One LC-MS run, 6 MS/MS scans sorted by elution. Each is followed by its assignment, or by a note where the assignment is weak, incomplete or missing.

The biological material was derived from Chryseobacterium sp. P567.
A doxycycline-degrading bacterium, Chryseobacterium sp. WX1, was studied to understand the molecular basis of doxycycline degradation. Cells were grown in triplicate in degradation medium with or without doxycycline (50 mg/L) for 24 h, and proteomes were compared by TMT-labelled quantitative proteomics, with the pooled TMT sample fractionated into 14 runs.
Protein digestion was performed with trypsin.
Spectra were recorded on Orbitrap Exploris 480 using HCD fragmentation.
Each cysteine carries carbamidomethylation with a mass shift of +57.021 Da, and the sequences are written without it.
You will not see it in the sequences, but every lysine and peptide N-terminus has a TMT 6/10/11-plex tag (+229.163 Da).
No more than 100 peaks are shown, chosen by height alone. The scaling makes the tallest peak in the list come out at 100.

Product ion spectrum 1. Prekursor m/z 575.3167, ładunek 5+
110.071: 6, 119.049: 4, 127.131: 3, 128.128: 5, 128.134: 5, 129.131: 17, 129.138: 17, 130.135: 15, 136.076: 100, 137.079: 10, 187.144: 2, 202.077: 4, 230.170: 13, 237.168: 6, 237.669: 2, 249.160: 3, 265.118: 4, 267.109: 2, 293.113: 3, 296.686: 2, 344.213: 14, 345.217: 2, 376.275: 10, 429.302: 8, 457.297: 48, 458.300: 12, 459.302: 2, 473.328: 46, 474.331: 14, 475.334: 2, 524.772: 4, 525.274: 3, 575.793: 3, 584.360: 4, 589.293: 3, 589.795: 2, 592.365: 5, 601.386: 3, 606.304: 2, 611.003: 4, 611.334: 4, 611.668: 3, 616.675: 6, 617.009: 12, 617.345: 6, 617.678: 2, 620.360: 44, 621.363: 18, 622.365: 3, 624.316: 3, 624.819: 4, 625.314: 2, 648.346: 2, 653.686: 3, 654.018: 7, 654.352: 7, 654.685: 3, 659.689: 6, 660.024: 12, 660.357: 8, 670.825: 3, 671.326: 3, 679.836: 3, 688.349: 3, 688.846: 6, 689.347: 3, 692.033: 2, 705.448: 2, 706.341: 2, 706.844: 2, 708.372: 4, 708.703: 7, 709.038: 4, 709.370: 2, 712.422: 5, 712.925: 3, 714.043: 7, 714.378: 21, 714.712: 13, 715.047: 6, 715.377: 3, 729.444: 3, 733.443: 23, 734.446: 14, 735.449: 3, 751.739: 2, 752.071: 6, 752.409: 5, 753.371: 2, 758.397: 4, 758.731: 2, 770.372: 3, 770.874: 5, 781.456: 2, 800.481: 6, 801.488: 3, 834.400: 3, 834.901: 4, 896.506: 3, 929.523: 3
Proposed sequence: NLYLYEGTEHKHEAQQPK (confident, 99%)
Modifications: only the fixed ones; Bond coverage: 13 of 17
Fragment assignments:
imm(H): 110.071
reporter ion: 127.131
reporter ion: 128.128
reporter ion: 128.134
reporter ion: 129.131
reporter ion: 129.138
reporter ion: 130.135
imm(Y): 136.076
imm(Y) M+1: 137.079
intact tag: 230.170
y2++: 237.168
y2++ M+1: 237.669
int(YE-CO): 265.118
int(EH): 267.109
int(YE): 293.113
b1: 344.213
b1 M+1: 345.217
y1: 376.275
a2: 429.302
b2: 457.297
b2 M+1: 458.300
b2 M+2: 459.302
y2: 473.328
y2 M+1: 474.331
y2 M+2: 475.334
y3-NH3: 584.360
a3: 592.365
y3: 601.386
y12+++: 616.675
y12+++ M+1: 617.009
y12+++ M+2: 617.345
y12+++ M+3: 617.678
b3: 620.360
b3 M+1: 621.363
b3 M+2: 622.365
y13+++: 659.689
y13+++ M+1: 660.024
y13+++ M+2: 660.357
a4: 705.448
y8++: 712.422
y8++ M+1: 712.925
y14+++: 714.043
y4: 729.444
b4: 733.443
b4 M+1: 734.446
b4 M+2: 735.449
y15+++: 751.739
y5: 800.481
y5 M+1: 801.488
b5: 896.506
y6: 929.523

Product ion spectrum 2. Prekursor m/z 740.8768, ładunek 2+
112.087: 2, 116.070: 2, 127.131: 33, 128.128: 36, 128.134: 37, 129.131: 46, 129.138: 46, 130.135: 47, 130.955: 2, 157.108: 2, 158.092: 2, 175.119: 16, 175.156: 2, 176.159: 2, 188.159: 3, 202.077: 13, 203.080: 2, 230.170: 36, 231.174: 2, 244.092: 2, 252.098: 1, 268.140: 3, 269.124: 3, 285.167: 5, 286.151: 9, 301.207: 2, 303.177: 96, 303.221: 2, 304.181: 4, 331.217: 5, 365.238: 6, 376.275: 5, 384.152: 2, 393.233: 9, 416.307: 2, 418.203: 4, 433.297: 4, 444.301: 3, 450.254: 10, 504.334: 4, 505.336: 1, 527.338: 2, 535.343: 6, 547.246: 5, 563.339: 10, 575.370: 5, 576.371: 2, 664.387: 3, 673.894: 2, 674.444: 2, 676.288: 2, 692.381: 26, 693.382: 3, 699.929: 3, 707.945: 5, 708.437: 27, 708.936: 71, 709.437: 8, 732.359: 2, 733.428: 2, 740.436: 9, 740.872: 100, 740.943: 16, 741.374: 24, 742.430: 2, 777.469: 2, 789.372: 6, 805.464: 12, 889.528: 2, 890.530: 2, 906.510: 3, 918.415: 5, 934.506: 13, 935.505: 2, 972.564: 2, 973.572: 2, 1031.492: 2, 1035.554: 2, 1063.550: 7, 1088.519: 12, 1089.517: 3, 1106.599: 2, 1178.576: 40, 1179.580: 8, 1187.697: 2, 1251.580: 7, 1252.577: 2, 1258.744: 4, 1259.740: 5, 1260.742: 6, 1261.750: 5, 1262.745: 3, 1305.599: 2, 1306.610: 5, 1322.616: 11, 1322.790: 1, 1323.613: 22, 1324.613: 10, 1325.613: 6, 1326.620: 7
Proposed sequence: YGIEIEEDQR (confident, 99%)
Modifications: only the fixed ones; Bond coverage: 9 of 9
Fragment assignments:
imm(R-NH3): 112.087
reporter ion: 127.131
reporter ion: 128.128
reporter ion: 128.134
reporter ion: 129.131
reporter ion: 129.138
reporter ion: 130.135
y1-H2O: 157.108
y1-NH3: 158.092
y1: 175.119
intact tag: 230.170
intact tag M+1: 231.174
int(DQ): 244.092
y2-H2O: 285.167
y2-NH3: 286.151
y2: 303.177
y2 M+1: 304.181
a1: 365.238
b1: 393.233
y3: 418.203
b2: 450.254
a3: 535.343
y4: 547.246
b3: 563.339
a4: 664.387
y5: 676.288
b4: 692.381
b4 M+1: 693.382
p-NH3++: 732.359
p++: 740.872
p++ M+1: 741.374
a5: 777.469
y6: 789.372
b5: 805.464
a6: 906.510
y7: 918.415
b6: 934.506
b6 M+1: 935.505
y8: 1031.492
a7: 1035.554
b7: 1063.550
y9: 1088.519
y9 M+1: 1089.517
b8: 1178.576
b8 M+1: 1179.580

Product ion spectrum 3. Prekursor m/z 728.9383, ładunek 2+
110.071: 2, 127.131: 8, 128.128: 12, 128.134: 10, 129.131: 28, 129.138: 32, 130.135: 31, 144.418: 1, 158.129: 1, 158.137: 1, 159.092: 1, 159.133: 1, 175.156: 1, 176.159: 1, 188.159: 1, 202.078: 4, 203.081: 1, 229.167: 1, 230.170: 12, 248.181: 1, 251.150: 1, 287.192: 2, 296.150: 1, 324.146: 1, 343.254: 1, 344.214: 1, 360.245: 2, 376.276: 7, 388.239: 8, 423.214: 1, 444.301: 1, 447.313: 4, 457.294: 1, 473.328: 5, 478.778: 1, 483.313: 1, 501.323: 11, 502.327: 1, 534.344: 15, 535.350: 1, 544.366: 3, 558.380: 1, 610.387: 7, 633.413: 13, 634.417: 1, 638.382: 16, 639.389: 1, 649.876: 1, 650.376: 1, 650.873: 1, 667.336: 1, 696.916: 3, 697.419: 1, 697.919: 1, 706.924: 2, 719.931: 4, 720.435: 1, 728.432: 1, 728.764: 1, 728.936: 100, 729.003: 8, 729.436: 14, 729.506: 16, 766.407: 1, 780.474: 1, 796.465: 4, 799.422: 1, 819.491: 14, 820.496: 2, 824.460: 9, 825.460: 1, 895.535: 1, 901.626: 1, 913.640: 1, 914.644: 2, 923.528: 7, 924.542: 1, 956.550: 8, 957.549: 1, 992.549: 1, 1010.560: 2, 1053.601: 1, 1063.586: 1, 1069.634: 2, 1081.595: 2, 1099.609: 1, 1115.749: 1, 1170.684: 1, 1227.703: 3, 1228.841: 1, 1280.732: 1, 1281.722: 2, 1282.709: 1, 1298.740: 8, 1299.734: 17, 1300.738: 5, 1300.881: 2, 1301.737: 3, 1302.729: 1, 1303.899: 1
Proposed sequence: GTLHWVSAK (possible, 60%); or GTIHWVSAK (unlikely, 35%)
I/L variants: identical fragment masses.
Fragment assignments, assuming the first:
imm(H): 110.071
reporter ion: 127.131
reporter ion: 128.128
reporter ion: 128.134
reporter ion: 129.131
reporter ion: 129.138
reporter ion: 130.135
imm(W): 159.092
intact tag: 230.170
int(LH): 251.150
b1: 287.192
int(HW-CO): 296.150
int(HW): 324.146
a2: 360.245
y1: 376.276
b2: 388.239
int(HWV): 423.214
y2: 447.313
a3: 473.328
y6++: 478.778
b3-H2O: 483.313
b3: 501.323
b3 M+1: 502.327
y3: 534.344
y3 M+1: 535.350
a4: 610.387
y4: 633.413
y4 M+1: 634.417
b4: 638.382
b4 M+1: 639.389
p-H2O++: 719.931
p-H2O++ M+1: 720.435
p++: 728.936
p++ M+1: 729.436
a5: 796.465
y5: 819.491
y5 M+1: 820.496
b5: 824.460
b5 M+1: 825.460
a6: 895.535
b6: 923.528
y6: 956.550
y6 M+1: 957.549
b7-H2O: 992.549
b7: 1010.560
a8: 1053.601
b8-H2O: 1063.586
y7: 1069.634
b8: 1081.595
y8: 1170.684

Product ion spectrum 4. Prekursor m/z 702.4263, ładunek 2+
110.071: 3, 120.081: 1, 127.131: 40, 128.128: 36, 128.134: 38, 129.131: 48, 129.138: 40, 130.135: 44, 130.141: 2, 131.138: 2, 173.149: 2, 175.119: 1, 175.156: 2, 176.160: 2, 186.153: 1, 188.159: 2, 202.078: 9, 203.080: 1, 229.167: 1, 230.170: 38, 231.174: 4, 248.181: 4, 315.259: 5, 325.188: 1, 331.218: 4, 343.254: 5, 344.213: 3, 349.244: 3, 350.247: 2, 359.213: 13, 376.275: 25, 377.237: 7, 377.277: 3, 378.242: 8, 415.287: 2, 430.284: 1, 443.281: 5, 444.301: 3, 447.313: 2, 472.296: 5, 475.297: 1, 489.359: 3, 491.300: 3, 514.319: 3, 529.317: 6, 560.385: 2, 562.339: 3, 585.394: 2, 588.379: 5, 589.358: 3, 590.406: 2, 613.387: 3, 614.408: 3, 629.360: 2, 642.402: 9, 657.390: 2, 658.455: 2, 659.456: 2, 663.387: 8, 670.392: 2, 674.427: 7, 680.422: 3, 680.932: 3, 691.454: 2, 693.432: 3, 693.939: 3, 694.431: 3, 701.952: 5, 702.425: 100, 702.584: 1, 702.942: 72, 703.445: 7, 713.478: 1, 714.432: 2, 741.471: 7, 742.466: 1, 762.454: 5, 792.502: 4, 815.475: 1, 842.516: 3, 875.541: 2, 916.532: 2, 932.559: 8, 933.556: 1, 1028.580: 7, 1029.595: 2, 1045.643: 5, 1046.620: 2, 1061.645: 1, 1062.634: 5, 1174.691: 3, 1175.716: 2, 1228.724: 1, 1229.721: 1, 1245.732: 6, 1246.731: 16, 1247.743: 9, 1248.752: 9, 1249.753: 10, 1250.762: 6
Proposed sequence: EIGLVTADK (confident, 99%)
Modifications: only the fixed ones; Bond coverage: 8 of 8
Fragment assignments:
reporter ion: 127.131
reporter ion: 128.128
reporter ion: 128.134
reporter ion: 129.131
reporter ion: 129.138
reporter ion: 130.135
reporter ion: 130.141
reporter ion: 131.138
intact tag: 230.170
intact tag M+1: 231.174
a1: 331.218
b1: 359.213
y1: 376.275
y1 M+1: 377.277
a2: 444.301
b2: 472.296
y2: 491.300
y8-H2O++: 514.319
b3: 529.317
y3: 562.339
a4: 614.408
b4: 642.402
y4: 663.387
p++: 702.425
a5: 713.478
b5: 741.471
y5: 762.454
b6: 842.516
y6: 875.541
y7: 932.559
y7 M+1: 933.556
b8: 1028.580
y8: 1045.643

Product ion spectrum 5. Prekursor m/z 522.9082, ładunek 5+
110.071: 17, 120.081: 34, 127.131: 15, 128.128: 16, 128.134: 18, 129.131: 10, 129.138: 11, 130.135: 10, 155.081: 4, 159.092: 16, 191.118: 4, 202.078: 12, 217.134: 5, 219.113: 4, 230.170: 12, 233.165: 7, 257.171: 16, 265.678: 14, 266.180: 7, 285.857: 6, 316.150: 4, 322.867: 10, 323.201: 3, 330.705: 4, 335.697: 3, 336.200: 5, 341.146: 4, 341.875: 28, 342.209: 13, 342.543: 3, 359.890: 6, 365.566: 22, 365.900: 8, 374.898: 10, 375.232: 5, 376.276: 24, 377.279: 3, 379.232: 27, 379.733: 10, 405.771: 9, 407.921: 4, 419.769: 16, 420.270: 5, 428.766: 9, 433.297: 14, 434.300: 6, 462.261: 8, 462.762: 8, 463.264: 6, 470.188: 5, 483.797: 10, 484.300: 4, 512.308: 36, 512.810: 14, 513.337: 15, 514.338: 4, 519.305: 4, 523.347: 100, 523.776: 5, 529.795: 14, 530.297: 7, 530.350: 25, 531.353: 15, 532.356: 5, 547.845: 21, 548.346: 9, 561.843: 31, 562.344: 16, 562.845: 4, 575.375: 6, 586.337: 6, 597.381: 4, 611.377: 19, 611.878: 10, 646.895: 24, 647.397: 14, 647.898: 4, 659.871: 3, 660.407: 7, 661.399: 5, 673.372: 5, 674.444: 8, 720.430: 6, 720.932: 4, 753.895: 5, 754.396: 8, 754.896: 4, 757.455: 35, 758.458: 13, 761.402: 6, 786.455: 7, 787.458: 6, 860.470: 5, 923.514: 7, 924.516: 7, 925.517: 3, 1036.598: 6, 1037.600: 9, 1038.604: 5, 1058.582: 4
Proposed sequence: KNHQGVVAFISDVPFHK (confident, 99%)
Modifications: only the fixed ones; Bond coverage: 13 of 16
Fragment assignments:
imm(H): 110.071
imm(F): 120.081
reporter ion: 127.131
reporter ion: 128.128
reporter ion: 128.134
reporter ion: 129.131
reporter ion: 129.138
reporter ion: 130.135
int(AF-CO): 191.118
int(AF): 219.113
intact tag: 230.170
y2++: 257.171
int(ISD): 316.150
b4+++: 322.867
b4+++ M+1: 323.201
y3++: 330.705
b5+++: 341.875
b5+++ M+1: 342.209
b5+++ M+2: 342.543
b6+++: 374.898
b6+++ M+1: 375.232
y1: 376.276
y1 M+1: 377.279
y4++: 379.232
y4++ M+1: 379.733
b7+++: 407.921
b3++: 419.769
b3++ M+1: 420.270
y5++: 428.766
b4++: 483.797
b4++ M+1: 484.300
b5++: 512.308
b5++ M+1: 512.810
y2: 513.337
y2 M+1: 514.338
p-H2O^5: 519.305
y7++: 529.795
y7++ M+1: 530.297
b6++: 561.843
b6++ M+1: 562.344
b6++ M+2: 562.845
y8++: 586.337
b7++: 611.377
b7++ M+1: 611.878
b8++: 646.895
b8++ M+1: 647.397
b8++ M+2: 647.898
y9++: 659.871
y3: 660.407
b9++: 720.430
b9++ M+1: 720.932
y4: 757.455
y4 M+1: 758.458
y7: 1058.582

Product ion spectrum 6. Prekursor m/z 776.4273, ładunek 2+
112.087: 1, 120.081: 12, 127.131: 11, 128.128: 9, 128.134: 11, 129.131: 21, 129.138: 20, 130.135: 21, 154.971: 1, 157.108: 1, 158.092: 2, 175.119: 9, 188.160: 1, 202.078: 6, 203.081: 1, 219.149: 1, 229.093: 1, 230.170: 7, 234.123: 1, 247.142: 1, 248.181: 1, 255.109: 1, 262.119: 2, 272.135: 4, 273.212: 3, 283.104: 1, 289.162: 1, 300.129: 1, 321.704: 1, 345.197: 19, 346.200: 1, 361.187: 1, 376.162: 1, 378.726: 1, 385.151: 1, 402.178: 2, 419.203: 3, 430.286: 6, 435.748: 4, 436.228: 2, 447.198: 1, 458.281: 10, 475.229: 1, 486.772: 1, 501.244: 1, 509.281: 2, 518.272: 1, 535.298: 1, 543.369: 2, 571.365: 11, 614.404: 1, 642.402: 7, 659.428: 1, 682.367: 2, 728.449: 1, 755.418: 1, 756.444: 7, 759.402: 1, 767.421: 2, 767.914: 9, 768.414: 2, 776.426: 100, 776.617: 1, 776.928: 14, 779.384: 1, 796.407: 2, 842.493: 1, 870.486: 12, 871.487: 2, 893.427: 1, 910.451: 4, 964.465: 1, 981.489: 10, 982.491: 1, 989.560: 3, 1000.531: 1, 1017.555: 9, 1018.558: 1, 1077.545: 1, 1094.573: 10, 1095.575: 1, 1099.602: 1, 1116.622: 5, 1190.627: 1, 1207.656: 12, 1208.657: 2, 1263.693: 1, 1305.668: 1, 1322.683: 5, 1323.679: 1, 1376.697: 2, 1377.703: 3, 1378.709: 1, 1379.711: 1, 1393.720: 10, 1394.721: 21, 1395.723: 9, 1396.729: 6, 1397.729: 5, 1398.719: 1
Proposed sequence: DILANNFVFNR (confident, 99%)
Modifications: only the fixed ones; Bond coverage: 10 of 10
Fragment assignments:
imm(R-NH3): 112.087
imm(F): 120.081
reporter ion: 127.131
reporter ion: 128.128
reporter ion: 128.134
reporter ion: 129.131
reporter ion: 129.138
reporter ion: 130.135
y1-H2O: 157.108
y1-NH3: 158.092
y1: 175.119
int(FV-CO): 219.149
int(NN): 229.093
intact tag: 230.170
int(NF-CO): 234.123
int(FV): 247.142
int(NF): 262.119
y2-NH3: 272.135
y2: 289.162
int(ANN): 300.129
b1: 345.197
b1 M+1: 346.200
int(NFV): 361.187
int(NNF): 376.162
y3-NH3: 419.203
a2: 430.286
y3: 436.228
int(ANNF): 447.198
b2: 458.281
int(NNFV): 475.229
y4-NH3: 518.272
y4: 535.298
a3: 543.369
b3: 571.365
a4: 614.404
b4: 642.402
y5: 682.367
a5: 728.449
b5: 756.444
p-H2O++: 767.421
p-NH3++: 767.914
p-NH3++ M+1: 768.414
p++: 776.426
p++ M+1: 776.928
y6-NH3: 779.384
y6: 796.407
a6: 842.493
b6: 870.486
b6 M+1: 871.487
y7-NH3: 893.427
y7: 910.451
y8-NH3: 964.465
y8: 981.489
y8 M+1: 982.491
a7: 989.560
b7-NH3: 1000.531
b7: 1017.555
b7 M+1: 1018.558
y9-NH3: 1077.545
y9: 1094.573
y9 M+1: 1095.575
b8-NH3: 1099.602
b8: 1116.622
y10-NH3: 1190.627
y10: 1207.656
y10 M+1: 1208.657
b9: 1263.693